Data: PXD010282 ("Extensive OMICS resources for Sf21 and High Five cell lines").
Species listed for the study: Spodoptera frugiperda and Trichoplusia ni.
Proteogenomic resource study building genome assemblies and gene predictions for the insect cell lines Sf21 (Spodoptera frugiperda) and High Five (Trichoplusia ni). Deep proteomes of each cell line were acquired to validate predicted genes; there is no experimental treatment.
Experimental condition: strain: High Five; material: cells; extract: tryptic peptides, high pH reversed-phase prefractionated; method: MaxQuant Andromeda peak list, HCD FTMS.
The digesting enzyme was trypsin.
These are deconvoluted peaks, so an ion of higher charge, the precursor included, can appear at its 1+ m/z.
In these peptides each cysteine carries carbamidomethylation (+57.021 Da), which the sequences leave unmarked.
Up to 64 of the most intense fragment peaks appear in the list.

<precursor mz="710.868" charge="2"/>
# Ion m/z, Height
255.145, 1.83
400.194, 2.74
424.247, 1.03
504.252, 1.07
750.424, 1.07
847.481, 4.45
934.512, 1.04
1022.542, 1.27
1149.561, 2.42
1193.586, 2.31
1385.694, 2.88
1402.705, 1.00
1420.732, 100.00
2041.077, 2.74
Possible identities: {"ARGDSSPPPAAAAPR": "good"}
Modifications: none | Share of listed intensity explained: 94% | Cleavages seen: 7 of 14 | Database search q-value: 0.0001 | Protein: Eukaryotic translation initiation factor 2A (LOC113492764, A0A7E5VD70) | Position in protein: 493-507 | Organism: Trichoplusia ni | Residues the ladder does not order: A1-R2, G3-D4, P8-A11, P14-R15
Identified fragments:
255.145 y2-NH3
400.194 b4
424.247 y9(2+)
504.252 b11(2+)
750.424 y8
847.481 y9
934.512 y10
1149.561 b13
1193.586 y13
1420.732 parent